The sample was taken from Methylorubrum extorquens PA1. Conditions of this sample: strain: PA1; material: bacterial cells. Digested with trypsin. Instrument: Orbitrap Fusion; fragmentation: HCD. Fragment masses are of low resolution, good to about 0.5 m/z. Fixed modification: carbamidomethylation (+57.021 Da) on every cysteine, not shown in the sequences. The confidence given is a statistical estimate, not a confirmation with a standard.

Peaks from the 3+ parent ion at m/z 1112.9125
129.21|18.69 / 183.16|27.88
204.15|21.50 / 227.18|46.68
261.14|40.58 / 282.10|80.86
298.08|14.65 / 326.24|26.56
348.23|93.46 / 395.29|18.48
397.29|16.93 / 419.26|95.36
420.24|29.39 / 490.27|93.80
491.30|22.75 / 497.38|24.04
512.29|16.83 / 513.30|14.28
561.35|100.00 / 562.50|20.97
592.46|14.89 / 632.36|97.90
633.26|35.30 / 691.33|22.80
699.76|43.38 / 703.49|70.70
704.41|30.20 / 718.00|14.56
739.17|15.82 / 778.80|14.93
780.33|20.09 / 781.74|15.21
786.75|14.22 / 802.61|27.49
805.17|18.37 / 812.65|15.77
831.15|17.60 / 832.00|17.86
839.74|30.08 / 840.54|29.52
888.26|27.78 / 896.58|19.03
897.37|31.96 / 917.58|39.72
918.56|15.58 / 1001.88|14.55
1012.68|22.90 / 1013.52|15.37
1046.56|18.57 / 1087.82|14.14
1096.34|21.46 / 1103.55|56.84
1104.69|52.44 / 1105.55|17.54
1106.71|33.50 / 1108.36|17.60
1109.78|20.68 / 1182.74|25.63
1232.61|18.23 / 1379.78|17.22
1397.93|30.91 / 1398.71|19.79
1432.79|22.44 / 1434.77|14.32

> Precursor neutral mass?
3335.716 Da, where the mass equals 3 times (m/z − 1.00728).

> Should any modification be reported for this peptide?
No reportable modification.

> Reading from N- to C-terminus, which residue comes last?
Lysine, K.

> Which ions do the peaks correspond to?
y2 +GK 204.15, y3 +G 261.14, y4 +S 348.23, y5 +A 419.26, y6 +A 490.27, y7 +A 561.35, y8 +A 632.36, y9 +A 703.49, y10 +V 802.61, y11 +D 917.58, y12 +E 1046.56, y13 +G 1103.55, y14 +E 1232.61, y16 +AE 1432.79, b2 +IL 227.18, b3 +V 326.24, b4 +A 397.29, b5 +D 512.29, b12 1182.74, b17 2+ 839.74, b18 2+ +I 896.58, y1-H2O 129.21, b17-H2O 2+ 831.15, b14-H2O or b28-H2O 2+ 1379.78, y5 13C 420.24, y6 13C 491.30, y7 13C 562.50, y8 13C 633.26, y9 13C 704.41, y11 13C 918.56

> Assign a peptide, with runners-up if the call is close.
ILVADGTENVAVNTPIAIIAEEGEDVAAAAASGGK
Probability: 99%